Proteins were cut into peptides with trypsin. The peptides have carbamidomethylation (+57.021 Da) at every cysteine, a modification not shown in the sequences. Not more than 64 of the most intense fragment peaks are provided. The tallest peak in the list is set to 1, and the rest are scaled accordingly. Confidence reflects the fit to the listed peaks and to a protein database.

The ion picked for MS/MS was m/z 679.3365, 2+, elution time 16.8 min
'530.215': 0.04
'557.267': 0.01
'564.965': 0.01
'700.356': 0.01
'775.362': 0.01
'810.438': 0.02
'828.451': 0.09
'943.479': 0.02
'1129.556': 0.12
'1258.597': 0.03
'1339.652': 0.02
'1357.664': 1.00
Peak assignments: 828.451 = y7+, 943.479 = y8+ +D, 1129.556 = y9+ +W, 1258.597 = y10+ +E, 530.215 = b4+, 810.438 = y7-H2O+, 1357.664 = prec+
Rank 1: VEWDPVKNENK [90%]
Mods: none
Elemental formula: C60H92N16O20
Calculated mass: 1356.6674 Da
Precursor error: -6.6 ppm
Explained intensity: 95%
Backbone bonds with an ion: 4 of 10
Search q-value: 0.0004